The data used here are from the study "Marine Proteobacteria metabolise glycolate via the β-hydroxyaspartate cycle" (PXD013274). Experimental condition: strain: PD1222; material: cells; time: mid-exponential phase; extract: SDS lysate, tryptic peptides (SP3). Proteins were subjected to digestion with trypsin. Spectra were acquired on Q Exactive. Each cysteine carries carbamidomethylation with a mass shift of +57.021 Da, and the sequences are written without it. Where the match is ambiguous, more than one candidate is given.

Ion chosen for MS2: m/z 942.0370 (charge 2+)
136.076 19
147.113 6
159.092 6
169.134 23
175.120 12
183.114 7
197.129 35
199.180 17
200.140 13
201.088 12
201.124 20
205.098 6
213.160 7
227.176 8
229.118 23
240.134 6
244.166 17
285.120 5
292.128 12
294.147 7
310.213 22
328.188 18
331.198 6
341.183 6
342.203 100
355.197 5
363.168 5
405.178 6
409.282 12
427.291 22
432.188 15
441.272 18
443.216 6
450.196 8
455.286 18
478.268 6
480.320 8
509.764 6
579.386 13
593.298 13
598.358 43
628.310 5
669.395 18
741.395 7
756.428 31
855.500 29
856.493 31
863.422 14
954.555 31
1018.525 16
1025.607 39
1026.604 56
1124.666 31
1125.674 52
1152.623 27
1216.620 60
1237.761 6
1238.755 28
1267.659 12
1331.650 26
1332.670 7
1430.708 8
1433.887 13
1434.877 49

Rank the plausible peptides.
SAFGSPVIVAVVSAPVASPK
How sure: firm
Could also be: -

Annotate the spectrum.
147.113	y_1
244.166	y_2
292.128	internal-FGS
310.213	internal-PVI
331.198	y_3
341.183	internal-GSPV
355.197	internal-VSAP
363.168	b_4
409.282	internal-PVIV
432.188	b_5-H2O
450.196	b_5
480.320	internal-PVIVA
579.386	internal-PVIVAV
598.358	y_6
628.310	b_7-H2O
669.395	y_7
741.395	b_8-H2O
756.428	y_8
855.500	y_9
954.555	y_10
1025.607	y_11
1124.666	y_12
1237.761	y_13
1433.887	y_15

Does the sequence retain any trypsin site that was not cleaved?
None present.

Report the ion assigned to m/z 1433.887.
m/z 1433.887 = y_15; the last 15 residues (PVIVAVVSAPVASPK), charge 1+.

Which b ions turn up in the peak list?
b4 and b5.

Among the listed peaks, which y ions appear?
y1, y2, y3, y6, y7, y8, y9, y10, y11, y12, y13 and y15.